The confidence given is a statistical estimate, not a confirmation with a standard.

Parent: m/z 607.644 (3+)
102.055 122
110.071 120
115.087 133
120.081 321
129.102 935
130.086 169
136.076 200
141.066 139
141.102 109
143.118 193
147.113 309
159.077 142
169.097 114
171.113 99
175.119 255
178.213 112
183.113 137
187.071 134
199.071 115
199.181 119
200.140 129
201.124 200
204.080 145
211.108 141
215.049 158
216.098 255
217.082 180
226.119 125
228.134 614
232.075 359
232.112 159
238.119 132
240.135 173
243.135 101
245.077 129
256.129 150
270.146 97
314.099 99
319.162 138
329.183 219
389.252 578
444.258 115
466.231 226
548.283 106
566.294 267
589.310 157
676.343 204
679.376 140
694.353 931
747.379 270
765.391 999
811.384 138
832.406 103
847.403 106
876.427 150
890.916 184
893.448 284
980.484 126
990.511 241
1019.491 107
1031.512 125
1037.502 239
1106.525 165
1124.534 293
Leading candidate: none found

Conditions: organism=Borreliella burgdorferi. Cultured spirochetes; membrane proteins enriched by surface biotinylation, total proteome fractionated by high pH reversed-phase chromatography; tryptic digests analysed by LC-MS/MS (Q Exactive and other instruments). Sample conditions: run type: fraction series; strain: B31-5A4; extract: total proteome, high pH reversed-phase fractionation; fraction: fraction 11.